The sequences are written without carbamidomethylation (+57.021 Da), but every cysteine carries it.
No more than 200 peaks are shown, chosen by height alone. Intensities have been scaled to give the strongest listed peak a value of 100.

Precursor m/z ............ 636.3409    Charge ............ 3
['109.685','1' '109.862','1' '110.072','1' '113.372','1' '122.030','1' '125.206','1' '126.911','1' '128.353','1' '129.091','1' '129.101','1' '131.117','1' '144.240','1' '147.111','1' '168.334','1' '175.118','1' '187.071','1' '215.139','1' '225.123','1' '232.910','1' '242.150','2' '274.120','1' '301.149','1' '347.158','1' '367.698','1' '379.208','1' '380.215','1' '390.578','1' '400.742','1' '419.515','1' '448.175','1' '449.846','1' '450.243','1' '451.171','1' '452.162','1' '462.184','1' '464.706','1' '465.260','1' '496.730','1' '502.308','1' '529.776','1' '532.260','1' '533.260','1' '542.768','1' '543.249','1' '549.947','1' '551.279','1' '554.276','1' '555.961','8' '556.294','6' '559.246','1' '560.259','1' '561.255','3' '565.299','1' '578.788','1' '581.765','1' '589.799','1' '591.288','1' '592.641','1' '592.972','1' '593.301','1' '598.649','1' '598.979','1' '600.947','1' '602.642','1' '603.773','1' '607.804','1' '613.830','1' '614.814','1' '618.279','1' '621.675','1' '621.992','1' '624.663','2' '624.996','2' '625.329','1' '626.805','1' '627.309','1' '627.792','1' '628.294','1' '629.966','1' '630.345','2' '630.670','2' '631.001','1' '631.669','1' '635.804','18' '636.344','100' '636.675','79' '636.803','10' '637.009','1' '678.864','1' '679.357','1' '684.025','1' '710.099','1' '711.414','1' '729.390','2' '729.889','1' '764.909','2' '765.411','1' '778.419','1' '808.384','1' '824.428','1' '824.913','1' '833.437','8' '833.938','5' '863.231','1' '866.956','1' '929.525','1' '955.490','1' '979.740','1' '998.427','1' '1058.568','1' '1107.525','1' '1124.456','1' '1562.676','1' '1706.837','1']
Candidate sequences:
- LQHATQVAEEAVQQKAR	0.99
Mods: none | Elemental formula: C80H135N27O27 | Theoretical neutral mass: 1906.0021 Da | Precursor mass error: -0.6 ppm | Matched intensity: 82% | Measured neutral mass: 1906.001 Da
Fragment ions:
110.072 imm H
175.118 y1
225.123 b2-NH3
242.150 b2
301.149 internal ATQ
379.208 b3
380.215 b3 iso1
400.742 y7++
450.243 b4
465.260 y8++
502.308 y4
529.776 y9++
554.276 b10++
555.961 y15+++
556.294 y15+++ iso1
565.299 y10++
589.799 b11++
598.649 y16+++
598.979 y16+++ iso1
630.345 parent-H2O+++
630.670 parent-NH3+++
631.001 parent-NH3+++ iso1
636.344 parent+++
636.675 parent+++ iso1
637.009 parent+++ iso2
678.864 y12++
679.357 b6
729.390 y13++
729.889 y13++ iso1
764.909 y14++
765.411 y14++ iso1
778.419 b7
824.428 y15-H2O++
824.913 y15-NH3++
833.437 y15++
833.938 y15++ iso1
866.956 b16++
929.525 y8
1058.568 y9
1107.525 b10

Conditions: Spectra were acquired by HCD fragmentation. No biological sample was used; the peptides were synthesised.